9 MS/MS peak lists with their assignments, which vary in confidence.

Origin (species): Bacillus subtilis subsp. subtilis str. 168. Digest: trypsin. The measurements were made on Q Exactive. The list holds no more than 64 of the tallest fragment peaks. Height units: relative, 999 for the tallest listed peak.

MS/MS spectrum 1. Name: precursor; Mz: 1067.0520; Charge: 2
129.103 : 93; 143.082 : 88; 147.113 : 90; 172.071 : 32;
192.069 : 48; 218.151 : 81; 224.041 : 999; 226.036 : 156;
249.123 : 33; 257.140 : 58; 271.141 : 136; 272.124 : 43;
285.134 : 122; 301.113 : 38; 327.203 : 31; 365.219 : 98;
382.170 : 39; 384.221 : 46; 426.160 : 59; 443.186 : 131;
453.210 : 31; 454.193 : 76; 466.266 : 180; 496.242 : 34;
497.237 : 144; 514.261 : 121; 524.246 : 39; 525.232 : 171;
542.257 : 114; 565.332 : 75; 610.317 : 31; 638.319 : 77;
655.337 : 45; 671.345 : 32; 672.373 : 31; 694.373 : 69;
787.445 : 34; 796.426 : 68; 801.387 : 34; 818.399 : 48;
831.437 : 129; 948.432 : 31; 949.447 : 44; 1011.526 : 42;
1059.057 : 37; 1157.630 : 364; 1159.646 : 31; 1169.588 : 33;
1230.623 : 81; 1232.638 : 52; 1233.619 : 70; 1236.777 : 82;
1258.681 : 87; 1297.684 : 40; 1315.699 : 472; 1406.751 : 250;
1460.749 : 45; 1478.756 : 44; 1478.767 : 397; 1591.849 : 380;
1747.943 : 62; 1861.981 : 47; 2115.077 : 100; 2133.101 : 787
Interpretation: AAENGVLYGTPTKHEVTFAK (prob. 0.99)
Assignments: parent 2133.10 | y12 1315.70 | y13 1478.77 | y14 1591.85 | y10 1157.63 | y4 466.27 | b6-17 525.23 | internal-NGV 271.14 | b5 443.19 | y7 831.44 | a6 514.26 | b6 542.26 | y3 365.22 | y1-18 129.10 | y1 147.11 | b2 143.08 | y11 1258.68 | y2 218.15 | b7-17 638.32 | y5 565.33 | y6 694.37 | y14^2 796.43 | y16 1747.94 | b5-17 426.16 | b8 818.40 | y17 1861.98 | b7 655.34 | y13-18 1460.75 | b3 272.12 | y12-18 1297.68 | b6-18 524.25 | internal-ENG 301.11 | b8-17 801.39 | internal-TF 249.12 | internal-NG 172.07 | internal-PTK 327.20

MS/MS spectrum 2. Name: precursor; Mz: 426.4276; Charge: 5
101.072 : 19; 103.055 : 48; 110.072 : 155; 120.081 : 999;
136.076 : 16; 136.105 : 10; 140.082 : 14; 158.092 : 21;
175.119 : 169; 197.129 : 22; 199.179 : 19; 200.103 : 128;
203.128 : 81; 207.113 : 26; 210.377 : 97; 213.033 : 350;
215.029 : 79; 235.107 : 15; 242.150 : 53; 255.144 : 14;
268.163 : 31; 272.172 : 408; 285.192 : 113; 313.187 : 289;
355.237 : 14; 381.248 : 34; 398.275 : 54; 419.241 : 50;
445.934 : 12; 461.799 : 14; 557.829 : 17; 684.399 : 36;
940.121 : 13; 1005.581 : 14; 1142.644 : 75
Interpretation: RLETIAHAIHFASFDFPR (prob. 0.90)
Assignments: immonium F 120.08 | y2 272.17 | y1 175.12 | immonium H 110.07 | b10 1142.64 | y3 419.24 | b6 684.40 | internal-SF-28 207.11 | y1-17 158.09 | internal-SF 235.11 | y2-17 255.14 | b9 1005.58

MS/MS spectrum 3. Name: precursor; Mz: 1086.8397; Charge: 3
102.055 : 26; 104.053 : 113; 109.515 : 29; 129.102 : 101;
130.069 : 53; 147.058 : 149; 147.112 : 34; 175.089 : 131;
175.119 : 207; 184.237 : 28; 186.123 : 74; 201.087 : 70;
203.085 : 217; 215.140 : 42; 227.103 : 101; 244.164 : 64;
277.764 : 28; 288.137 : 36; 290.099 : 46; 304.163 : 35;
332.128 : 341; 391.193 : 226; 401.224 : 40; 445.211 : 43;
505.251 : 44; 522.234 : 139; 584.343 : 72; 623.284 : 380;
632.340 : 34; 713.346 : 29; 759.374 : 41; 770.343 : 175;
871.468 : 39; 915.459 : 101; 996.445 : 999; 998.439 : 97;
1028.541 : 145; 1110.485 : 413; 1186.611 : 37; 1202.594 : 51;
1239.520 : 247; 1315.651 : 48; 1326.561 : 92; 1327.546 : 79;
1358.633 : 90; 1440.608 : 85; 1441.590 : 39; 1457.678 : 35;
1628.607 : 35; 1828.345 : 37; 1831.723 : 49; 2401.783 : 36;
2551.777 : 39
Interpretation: MAEIGKEGVLC[+71.0371]LLSDSTNSENPEFTMSER (prob. 0.90)
Assignments: y8 996.45 | y9 1110.49 | y5 623.28 | b3 332.13 | y10 1239.52 | y3 391.19 | b2 203.09 | y1 175.12 | y6 770.34 | b10 1028.54 | y4 522.23 | a2 175.09 | immonium M 104.05 | internal-PE 227.10 | b9 915.46 | y11 1326.56 | y12 1440.61 | internal-GK 186.12 | internal-AE 201.09 | b11 1202.59 | internal-SDS 290.10 | b4 445.21 | b7 759.37 | internal-LC[+71.0371]L 401.22 | internal-LC[+71.0371] 288.14 | y2 304.16 | immonium E 102.06

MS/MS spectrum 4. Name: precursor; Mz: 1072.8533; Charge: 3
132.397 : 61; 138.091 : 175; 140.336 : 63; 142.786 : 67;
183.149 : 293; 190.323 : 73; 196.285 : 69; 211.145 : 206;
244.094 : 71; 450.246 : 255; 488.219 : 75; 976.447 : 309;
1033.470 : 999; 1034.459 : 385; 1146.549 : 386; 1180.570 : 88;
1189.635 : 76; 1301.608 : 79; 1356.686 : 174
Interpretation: AGDLMIITDHINFM(ox)GTNPLIGPNEADFGAR (prob. 0.55) / AGDLM(ox)IITDHINFMGTNPLIGPNEADFGAR (prob. 0.05) / another sequence or form (prob. 0.40)
Assignments (top candidate): y10 1033.47 | y11 1146.55 | y9 976.45 | internal-PL-28 183.15 | y4 450.25 | internal-PL 211.15 | y13 1356.69 | b5 488.22 | b3 244.09

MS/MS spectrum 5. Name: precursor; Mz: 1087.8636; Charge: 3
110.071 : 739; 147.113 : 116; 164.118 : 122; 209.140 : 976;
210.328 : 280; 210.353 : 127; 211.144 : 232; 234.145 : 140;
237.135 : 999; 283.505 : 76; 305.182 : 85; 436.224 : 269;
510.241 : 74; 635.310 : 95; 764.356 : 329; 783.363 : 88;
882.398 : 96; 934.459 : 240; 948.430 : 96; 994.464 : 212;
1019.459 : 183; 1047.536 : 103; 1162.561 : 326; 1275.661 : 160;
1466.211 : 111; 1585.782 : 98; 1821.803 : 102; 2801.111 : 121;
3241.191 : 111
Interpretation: HVSMELGGHAPLIVDEDADIDLAVEQAMASK (prob. 0.90)
Assignments: b2 237.14 | a2 209.14 | immonium H 110.07 | y7 764.36 | y11 1162.56 | y4 436.22 | y9 934.46 | internal-PL 211.14 | b10 1019.46 | y12 1275.66 | y2 234.15 | y1 147.11 | y10 1047.54 | b9 948.43 | y6 635.31 | y3 305.18 | b10^2 510.24

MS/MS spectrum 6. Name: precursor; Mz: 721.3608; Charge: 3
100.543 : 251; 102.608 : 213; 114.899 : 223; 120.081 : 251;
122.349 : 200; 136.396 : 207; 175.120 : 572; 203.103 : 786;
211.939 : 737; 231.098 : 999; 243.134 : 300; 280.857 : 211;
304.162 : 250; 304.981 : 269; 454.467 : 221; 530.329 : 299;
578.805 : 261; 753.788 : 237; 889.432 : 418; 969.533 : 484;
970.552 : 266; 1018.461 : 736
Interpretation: TEIVTSGLETIEDEDLIER (prob. 0.90)
Assignments: b2 231.10 | a2 203.10 | y8 1018.46 | y1 175.12 | y7 889.43 | internal-EI 243.13 | y4 530.33 | y2 304.16

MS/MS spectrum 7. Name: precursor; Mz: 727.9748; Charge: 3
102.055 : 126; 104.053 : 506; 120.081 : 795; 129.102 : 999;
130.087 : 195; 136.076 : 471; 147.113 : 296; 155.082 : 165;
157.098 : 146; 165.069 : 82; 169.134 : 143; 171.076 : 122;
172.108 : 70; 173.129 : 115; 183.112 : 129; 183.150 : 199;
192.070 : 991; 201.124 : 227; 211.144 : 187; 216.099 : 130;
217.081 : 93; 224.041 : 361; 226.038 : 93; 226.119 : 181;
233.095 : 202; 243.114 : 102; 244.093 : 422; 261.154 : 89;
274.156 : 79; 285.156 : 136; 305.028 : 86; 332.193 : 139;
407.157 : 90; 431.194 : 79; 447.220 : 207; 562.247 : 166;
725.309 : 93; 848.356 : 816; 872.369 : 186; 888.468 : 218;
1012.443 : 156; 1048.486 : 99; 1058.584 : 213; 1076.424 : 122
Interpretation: GVMTSEAPGFEGM(ox)FYDDANK (prob. 0.85) / another sequence or form (prob. 0.15)
Assignments: a2 129.10 | immonium F 120.08 | immonium M 104.05 | immonium Y 136.08 | y1 147.11 | y4 447.22 | internal-MT 233.10 | y1-17 130.09 | y7 872.37 | internal-APG 226.12 | y5 562.25 | internal-PG 155.08 | y9-64 1012.44 | b2 157.10 | y3 332.19 | immonium E 102.06 | y9 1076.42 | internal-SE 217.08 | y6 725.31 | y2 261.15 | internal-PGFE 431.19

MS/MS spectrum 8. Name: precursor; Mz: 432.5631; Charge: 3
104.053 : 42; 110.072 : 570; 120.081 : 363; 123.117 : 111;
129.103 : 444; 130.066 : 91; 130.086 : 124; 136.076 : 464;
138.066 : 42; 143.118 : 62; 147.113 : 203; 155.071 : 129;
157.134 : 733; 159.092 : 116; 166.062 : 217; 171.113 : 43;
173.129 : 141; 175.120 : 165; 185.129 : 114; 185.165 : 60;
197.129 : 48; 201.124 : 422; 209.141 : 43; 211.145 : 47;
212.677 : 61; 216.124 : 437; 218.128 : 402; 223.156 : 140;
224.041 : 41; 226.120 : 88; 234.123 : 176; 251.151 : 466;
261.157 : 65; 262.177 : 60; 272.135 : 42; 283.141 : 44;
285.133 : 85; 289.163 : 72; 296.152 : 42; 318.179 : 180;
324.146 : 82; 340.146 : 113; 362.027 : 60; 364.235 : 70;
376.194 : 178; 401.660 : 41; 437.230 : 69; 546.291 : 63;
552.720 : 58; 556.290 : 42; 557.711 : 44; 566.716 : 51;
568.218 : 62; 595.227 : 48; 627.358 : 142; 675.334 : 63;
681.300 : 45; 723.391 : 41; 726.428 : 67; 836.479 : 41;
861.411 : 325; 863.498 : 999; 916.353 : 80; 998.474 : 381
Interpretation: ALLHWEDLGNK (prob. 0.99)
Assignments: a2 157.13 | immonium H 110.07 | y1-18 129.10 | y8 998.47 | y7 861.41 | y1 147.11 | y3 318.18 | y1-17 130.09 | immonium W 159.09 | b2 185.13 | internal-LLH 364.24 | internal-LHW 437.23 | y2 261.16 | y5 546.29 | y6 675.33 | internal-HWED 568.22

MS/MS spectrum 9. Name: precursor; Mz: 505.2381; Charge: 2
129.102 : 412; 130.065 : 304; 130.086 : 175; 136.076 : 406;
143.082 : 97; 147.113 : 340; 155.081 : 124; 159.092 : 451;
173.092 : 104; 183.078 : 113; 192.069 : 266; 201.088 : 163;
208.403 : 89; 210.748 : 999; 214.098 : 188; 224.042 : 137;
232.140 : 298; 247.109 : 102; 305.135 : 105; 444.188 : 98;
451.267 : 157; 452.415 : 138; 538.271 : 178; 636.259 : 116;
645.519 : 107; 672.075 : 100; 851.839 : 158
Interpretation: EAAAEMIM(ox)K (prob. 0.45) / EAAAEM(ox)IMK (prob. 0.45)
Assignments (top candidate): y1-18 129.10 | y1 147.11 | y4 538.27 | y1-17 130.09 | b2 201.09 | b2-18 183.08 | a2 173.09